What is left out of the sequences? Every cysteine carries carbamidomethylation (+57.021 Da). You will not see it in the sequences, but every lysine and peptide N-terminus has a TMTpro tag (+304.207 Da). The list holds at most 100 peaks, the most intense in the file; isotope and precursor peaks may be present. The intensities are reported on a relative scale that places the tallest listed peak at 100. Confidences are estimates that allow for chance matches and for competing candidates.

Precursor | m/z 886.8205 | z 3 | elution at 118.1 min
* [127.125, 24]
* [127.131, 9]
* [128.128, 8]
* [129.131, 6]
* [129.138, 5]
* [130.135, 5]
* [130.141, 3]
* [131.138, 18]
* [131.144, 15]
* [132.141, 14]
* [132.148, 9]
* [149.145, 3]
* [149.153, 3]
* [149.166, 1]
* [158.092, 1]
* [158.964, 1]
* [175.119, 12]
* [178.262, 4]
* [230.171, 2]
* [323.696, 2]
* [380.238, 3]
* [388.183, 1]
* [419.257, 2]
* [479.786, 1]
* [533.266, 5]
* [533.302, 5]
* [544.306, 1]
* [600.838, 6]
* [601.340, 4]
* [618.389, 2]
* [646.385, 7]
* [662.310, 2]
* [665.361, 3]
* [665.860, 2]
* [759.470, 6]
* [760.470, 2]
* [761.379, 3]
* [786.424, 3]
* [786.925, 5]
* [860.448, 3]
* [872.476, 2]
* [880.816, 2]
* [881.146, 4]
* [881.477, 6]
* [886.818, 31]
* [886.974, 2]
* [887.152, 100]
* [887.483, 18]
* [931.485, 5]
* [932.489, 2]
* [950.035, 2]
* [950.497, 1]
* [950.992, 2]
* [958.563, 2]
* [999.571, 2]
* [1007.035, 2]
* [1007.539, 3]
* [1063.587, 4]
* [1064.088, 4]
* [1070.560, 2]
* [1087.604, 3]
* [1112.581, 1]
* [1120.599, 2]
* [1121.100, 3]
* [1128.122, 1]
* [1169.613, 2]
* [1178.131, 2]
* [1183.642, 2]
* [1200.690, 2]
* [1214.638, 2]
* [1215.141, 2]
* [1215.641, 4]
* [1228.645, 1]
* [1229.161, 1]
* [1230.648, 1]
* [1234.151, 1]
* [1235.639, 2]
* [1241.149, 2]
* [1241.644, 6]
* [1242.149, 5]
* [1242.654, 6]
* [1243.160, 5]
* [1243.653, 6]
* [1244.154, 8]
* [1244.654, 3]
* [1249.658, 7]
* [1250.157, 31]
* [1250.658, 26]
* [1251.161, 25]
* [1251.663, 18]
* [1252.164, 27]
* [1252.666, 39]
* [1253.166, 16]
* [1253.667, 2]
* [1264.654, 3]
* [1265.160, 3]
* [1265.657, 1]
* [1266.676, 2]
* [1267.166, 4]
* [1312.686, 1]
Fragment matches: y1 175.119 | y4 533.266 | y5 662.310 | y6 761.379 | y7 860.448 | y8 931.485 | y10(2+) 600.838 | y11(2+) 665.361 | y13(2+) 786.424 | y16(2+) 950.497 | y17(2+) 1007.035 | y19(2+) 1120.599 | b1 419.257 | b2 533.302 | b3 646.385 | b4 759.470 | b6 958.563 | b7 1087.604 | b8 1200.690 | b16(2+) 1063.587 | y1-17 158.092 | y3-17 388.183 | b19-17(2+) 1234.151 | a3 618.389 | prec-18(3+) 880.816 | prec-17(3+) 881.146 | prec(3+) 886.818 | reporter 127.125 | reporter 127.131 | reporter 128.128 | reporter 129.131 | reporter 129.138 | reporter 130.135 | reporter 130.141 | reporter 131.138 | reporter 131.144 | reporter 132.141 | reporter 132.148 | y10(2+) M+1 601.340 | y11(2+) M+1 665.860 | b4 M+1 760.470 | y13(2+) M+1 786.925 | prec-17(3+) M+1 881.477 | y8 M+1 932.489 | y16(2+) M+1 950.992 | y17(2+) M+1 1007.539 | b16(2+) M+1 1064.088 | y19(2+) M+1 1121.100
Top candidate: NNLLQAELEELRAVVEQTER
Posterior probability: 99%
Next best: none
Modified residues: only the fixed ones
Molecular formula: C107[13C]7H193N31[15N]2O39
Intensity explained: 39%
Precursor neutral mass: 2657.440 Da

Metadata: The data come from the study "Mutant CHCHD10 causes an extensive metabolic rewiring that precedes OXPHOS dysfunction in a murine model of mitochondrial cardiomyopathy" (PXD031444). The sample was prepared from Mus musculus. Experimental condition: material: heart. Protein digestion was performed with trypsin. Spectra were acquired by HCD fragmentation; the instrument was Orbitrap Fusion Lumos.